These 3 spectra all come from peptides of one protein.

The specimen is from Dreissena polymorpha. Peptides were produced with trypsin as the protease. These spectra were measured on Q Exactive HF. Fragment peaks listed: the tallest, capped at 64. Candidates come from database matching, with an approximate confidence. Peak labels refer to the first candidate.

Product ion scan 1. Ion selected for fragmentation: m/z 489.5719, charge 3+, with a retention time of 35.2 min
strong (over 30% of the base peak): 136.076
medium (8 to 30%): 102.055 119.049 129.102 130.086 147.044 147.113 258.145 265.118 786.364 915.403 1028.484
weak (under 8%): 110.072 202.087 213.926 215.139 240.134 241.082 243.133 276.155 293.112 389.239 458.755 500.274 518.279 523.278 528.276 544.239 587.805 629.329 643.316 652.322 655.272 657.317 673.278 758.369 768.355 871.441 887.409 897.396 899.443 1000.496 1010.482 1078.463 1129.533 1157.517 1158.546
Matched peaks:
mz,ion
147.113,y_1 +K
276.155,y_2 +E
389.239,y_3 +I
518.279,y_4 +E
458.755,y_7++ +REI
523.278,y_8++ +E
587.805,y_9++ +E
652.322,y_10++ +E
293.112,b_2 +YE
1078.463,b_8
129.102,y_1-H2O
130.086,y_1-NH3
258.145,y_2-H2O
500.274,y_4-H2O
643.316,y_10-H2O++
265.118,a_2
215.139,internal EI-CO
243.133,internal EI
528.276,internal EREI
544.239,internal EEER
102.055,imm(E)
136.076,imm(Y)
Candidate sequences:
1. YEEEREIEIEK 99%

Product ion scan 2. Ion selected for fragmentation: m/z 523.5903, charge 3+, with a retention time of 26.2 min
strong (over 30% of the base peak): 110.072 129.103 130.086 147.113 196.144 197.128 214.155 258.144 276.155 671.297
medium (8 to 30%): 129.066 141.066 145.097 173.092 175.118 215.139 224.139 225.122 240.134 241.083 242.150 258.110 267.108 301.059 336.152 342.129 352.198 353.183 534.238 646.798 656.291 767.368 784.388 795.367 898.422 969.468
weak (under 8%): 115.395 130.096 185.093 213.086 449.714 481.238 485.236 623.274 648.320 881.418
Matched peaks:
mz,ion
147.113,y_1 +K
276.155,y_2 +E
534.238,y_4 +EE
671.297,y_5 +H
336.152,y_5++
784.388,y_6 +L
898.422,y_7 +N
449.714,y_7++
969.468,y_8 +A
485.236,y_8++
242.150,b_2 +QL
129.103,y_1-H2O
130.086,y_1-NH3
258.144,y_2-H2O
224.139,b_2-H2O
225.122,b_2-NH3
352.198,b_3-H2O
353.183,b_3-NH3
481.238,b_4-H2O
767.368,b_7-H2O
214.155,a_2
145.097,internal TA-CO
173.092,internal TA
258.110,internal QE
267.108,internal HE
110.072,imm(H)
Candidate sequences:
1. QLQETANLHEEEK 99%

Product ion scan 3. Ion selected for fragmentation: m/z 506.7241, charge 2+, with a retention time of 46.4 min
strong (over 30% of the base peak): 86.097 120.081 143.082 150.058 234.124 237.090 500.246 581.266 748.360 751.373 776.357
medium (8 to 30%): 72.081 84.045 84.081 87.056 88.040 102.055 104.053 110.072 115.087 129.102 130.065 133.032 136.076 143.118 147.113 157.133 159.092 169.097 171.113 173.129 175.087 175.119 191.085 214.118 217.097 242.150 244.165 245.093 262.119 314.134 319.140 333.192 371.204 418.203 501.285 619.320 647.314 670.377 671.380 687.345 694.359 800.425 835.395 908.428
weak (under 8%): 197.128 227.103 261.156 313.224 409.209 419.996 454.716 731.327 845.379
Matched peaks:
mz,ion
150.058,y_1 +M
237.090,y_2 +S
371.204,b_3 +RVD
500.246,b_4 +E
647.314,b_5 +F
776.357,b_6 +E
845.379,b_7-H2O
619.320,a_5
748.360,a_6
72.081,imm(V)
84.045,imm(E-H2O)
88.040,imm(D)
102.055,imm(E)
104.053,imm(M)
120.081,imm(F)
Candidate sequences:
1. RVDEFESM 99%
Probable second peptide in the scan: AAALGEPAWK, 2+, precursor 507.27. Ions: b_2 143.082, y_1 147.113, b_3 214.118, y_2 333.192, y_4 501.285, y_6 687.345, y_7 800.425

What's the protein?
FERM domain-containing protein (DPMN_055454, A0A9D4CQT9).

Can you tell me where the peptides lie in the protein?
QLQETANLHEEEK (395-407), YEEEREIEIEK (493-503), RVDEFESM (559-566).

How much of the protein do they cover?
Coverage by residue: 32 of 566 (6%).